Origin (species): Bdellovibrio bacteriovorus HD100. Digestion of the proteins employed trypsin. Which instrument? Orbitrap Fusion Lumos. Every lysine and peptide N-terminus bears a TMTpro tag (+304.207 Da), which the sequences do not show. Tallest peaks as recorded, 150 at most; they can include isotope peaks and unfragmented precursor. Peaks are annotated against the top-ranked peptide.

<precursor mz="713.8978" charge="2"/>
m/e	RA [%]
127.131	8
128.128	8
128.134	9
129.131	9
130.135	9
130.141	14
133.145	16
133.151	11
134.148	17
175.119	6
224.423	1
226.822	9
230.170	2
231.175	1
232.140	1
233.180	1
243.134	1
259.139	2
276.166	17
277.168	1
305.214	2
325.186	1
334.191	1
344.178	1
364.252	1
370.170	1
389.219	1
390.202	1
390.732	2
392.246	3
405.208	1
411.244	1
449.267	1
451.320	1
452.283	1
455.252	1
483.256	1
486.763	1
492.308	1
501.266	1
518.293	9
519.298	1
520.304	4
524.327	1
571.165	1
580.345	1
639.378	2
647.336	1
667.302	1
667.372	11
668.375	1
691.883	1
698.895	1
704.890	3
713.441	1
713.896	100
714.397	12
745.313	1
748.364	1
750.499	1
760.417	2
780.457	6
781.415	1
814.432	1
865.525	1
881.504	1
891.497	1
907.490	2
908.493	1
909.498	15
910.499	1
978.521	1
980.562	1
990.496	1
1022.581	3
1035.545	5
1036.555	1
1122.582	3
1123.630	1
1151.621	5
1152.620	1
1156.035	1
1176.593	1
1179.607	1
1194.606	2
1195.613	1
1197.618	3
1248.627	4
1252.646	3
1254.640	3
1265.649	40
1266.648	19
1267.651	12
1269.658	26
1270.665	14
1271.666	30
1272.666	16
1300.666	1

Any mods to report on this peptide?
No.

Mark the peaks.
175.119 -> y1; 276.166 -> y2; 405.208 -> y3; 518.293 -> y4; 647.336 -> y5; 760.417 -> y6; 907.490 -> y7; 978.521 -> y8; 1035.545 -> y9; 392.246 -> b1; 449.267 -> b2; 520.304 -> b3; 667.372 -> b4; 780.457 -> b5; 909.498 -> b6; 1022.581 -> b7; 1151.621 -> b8; 259.139 -> y2-NH3; 501.266 -> y4-NH3; 364.252 -> a1; 492.308 -> a3; 639.378 -> a4; 881.504 -> a6; 1123.630 -> a8; 704.890 -> precursor-H2O++; 713.896 -> precursor++; 344.178 -> internal IET; 389.219 -> internal GAFL; 390.202 -> internal FLE; 305.214 -> intact tag; 127.131 -> reporter ion; 128.128 -> reporter ion; 128.134 -> reporter ion; 129.131 -> reporter ion; 130.135 -> reporter ion; 130.141 -> reporter ion; 133.145 -> reporter ion; 133.151 -> reporter ion; 134.148 -> reporter ion; 277.168 -> y2 M+1; 519.298 -> y4 M+1; 668.375 -> b4 M+1; 714.397 -> precursor++ M+1; 908.493 -> y7 M+1; 910.499 -> b6 M+1; 1036.555 -> y9 M+1; 1152.620 -> b8 M+1

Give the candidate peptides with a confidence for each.
#1 SGAFLEIETR	99%

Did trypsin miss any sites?
The peptide contains none.